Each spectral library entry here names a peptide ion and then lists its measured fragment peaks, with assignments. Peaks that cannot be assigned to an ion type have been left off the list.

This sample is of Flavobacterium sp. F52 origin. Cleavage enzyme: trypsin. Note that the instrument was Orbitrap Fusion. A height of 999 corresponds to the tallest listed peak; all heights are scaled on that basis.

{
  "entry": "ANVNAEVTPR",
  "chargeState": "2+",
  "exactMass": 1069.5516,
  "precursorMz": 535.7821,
  "ms2": [[255.15,50,"y2-17"],[268.13,58,"b3-17"],[373.22,165,"y3"],[434.73,59,"y8-17^2"],[472.28,146,"y4"],[601.32,447,"y5"],[654.37,62,"y6-18"],[672.37,479,"y6"],[680.33,70,"b7-18"],[768.41,84,"y7-18"],[769.39,169,"y7-17"],[786.41,999,"y7"],[868.46,51,"y8-17"],[885.48,166,"y8"]]
}
Conf.: almost certain